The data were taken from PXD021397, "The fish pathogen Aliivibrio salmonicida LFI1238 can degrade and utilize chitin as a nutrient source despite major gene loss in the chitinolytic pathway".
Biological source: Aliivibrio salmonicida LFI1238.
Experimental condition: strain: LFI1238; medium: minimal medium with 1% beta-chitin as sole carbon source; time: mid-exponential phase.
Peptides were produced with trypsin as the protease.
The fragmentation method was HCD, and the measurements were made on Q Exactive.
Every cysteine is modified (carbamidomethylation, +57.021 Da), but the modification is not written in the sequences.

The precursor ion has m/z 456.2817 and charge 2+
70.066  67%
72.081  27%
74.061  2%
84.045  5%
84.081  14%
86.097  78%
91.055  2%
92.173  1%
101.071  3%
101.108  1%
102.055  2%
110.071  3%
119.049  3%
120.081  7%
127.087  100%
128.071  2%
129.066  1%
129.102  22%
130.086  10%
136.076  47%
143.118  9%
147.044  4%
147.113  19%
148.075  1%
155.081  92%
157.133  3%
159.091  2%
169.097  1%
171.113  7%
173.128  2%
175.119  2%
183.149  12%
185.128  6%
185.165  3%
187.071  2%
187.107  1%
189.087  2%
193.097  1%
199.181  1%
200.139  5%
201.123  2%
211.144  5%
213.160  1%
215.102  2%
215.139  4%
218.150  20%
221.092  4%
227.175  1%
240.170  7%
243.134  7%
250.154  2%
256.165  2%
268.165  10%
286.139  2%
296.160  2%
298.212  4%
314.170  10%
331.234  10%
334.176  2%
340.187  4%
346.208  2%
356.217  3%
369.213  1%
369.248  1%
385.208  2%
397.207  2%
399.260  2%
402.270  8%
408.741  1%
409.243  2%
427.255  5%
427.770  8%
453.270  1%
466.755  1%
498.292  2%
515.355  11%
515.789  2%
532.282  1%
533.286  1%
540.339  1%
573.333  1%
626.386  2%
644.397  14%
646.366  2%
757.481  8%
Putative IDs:
* GPLELALAK: very strong, 99%
Modifications: none; Formula: C42H74N10O12; Calculated monoisotopic mass: 910.5488 Da; Error: +0.1 ppm; Share of listed intensity explained: 77%; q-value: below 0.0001; Protein's organism: Aliivibrio salmonicida; Order not shown by the fragments: none
Assigned peaks:
y1+: 147.113
y2+: 218.150
y3+: 331.234
y4+: 402.270
y5+: 515.355
y6+: 644.397
y7+: 757.481
y8++: 427.770
b2+: 155.081
b3+: 268.165
b4+: 397.207
y1-H2O+: 129.102
y1-NH3+: 130.086
y2-H2O+: 200.139
y2-NH3+: 201.123
y6-H2O+: 626.386
b3-H2O+: 250.154
a2+: 127.087
a3+: 240.170
a4+: 369.213
int. LA-CO: 157.133
int. PL-CO: 183.149
int. LA: 185.128
int. PL: 211.144
int. LE-CO: 215.139
int. LE: 243.134
int. ALA: 256.165
int. ELA-H2O: 296.160
int. LAL: 298.212
int. ELA: 314.170
int. PLE: 340.187
int. LEL: 356.217
int. LALA: 369.248
int. LELA: 427.255
int. PLEL: 453.270
imm P: 70.066
imm E-H2O: 84.045
imm K-NH3: 84.081
imm L/I: 86.097
imm K: 101.108
imm E: 102.055